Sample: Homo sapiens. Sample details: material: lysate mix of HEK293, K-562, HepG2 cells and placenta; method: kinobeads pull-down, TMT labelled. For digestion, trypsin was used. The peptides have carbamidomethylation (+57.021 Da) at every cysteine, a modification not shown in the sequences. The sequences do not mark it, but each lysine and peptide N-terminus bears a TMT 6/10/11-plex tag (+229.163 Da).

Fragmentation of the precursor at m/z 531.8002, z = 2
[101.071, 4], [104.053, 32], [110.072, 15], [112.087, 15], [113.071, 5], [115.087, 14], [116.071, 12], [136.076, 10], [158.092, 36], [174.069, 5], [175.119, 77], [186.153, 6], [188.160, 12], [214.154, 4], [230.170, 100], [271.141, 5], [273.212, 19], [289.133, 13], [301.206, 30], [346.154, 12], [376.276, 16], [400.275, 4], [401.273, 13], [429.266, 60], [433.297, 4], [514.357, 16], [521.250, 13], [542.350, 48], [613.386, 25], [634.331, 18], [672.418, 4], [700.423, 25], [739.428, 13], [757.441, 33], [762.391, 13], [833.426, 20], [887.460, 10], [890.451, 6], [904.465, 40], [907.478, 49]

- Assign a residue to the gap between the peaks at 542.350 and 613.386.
  It works out to 71.036, which fits alanine (A) (residue mass 71.037).

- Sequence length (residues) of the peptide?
  It contains 8 residues.

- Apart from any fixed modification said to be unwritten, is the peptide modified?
  No.

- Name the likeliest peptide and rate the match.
  AQIASGMR (almost certain, 99%)

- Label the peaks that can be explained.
  230.170: cleaved tag
175.119: y1
429.266: b2
542.350: b3
158.092: y1-17
757.441: b6
104.053: imm M
301.206: b1
700.423: b5
613.386: b4
273.212: a1
634.331: y6
514.357: a3
112.087: imm R-17
521.250: y5
401.273: a2
762.391: y7
739.428: b6-18
289.133: y2-17
346.154: y3-17
101.071: imm Q

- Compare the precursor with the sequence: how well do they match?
  The calculated value is m/z 531.8000, and the resulting error is +0.4 ppm.